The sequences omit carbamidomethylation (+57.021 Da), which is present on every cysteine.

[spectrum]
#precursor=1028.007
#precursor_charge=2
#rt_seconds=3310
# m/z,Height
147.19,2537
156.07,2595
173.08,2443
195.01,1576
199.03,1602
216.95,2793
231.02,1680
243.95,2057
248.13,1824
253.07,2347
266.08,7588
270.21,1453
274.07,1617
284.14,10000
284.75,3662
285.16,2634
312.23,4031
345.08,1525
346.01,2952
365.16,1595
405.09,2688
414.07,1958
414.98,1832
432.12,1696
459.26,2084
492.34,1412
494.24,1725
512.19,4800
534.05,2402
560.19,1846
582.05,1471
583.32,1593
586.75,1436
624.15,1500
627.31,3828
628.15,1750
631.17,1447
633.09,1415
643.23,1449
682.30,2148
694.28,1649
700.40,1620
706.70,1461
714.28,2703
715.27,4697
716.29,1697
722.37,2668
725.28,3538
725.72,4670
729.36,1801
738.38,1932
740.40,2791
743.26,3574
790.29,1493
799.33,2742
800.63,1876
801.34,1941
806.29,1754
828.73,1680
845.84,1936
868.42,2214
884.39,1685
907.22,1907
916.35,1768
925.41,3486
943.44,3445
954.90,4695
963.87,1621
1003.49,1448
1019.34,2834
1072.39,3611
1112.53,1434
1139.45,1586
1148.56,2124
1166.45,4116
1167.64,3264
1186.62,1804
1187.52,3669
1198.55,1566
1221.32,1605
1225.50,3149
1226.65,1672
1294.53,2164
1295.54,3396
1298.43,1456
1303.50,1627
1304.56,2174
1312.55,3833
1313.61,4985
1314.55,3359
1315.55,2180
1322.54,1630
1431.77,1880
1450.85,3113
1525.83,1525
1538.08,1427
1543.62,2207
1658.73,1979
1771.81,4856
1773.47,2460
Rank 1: LSQ(+0.98)EFHSLEDKLDLDHK
Conf.: good
Formula: C90H139N23O32
Calculated monoisotopic mass: 2053.9956 Da
Backbone bonds with an ion: 12 of 16
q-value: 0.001
Residues the ladder does not order: L1-E4, L14-D15
Ions assigned: 147.19 y(1) | 173.08 a(2) | 266.08 y(2)-H2O | 284.14 y(2) | 459.26 b(4) | 492.34 y(8) 2+ | 494.24 y(4)-H2O | 512.19 y(4) | 627.31 y(5) | 628.15 y(5) M+1 | 715.27 a(6) or b(12) 2+ | 722.37 y(6)-H2O | 725.72 y(12) 2+ | 740.40 y(6) | 743.26 b(6) | 868.42 y(7) | 925.41 b(8)-H2O | 943.44 b(8) | 954.90 b(16) 2+ | 1072.39 b(9) | 1112.53 y(9) | 1187.52 b(10) | 1225.50 y(10) | 1226.65 y(10) M+1 | 1312.55 y(11) | 1543.62 b(13) | 1771.81 b(15)

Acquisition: Peptides were generated by digestion with trypsin. Precursor fragmentation: HCD. Expect fragment mass errors of up to 0.5 m/z.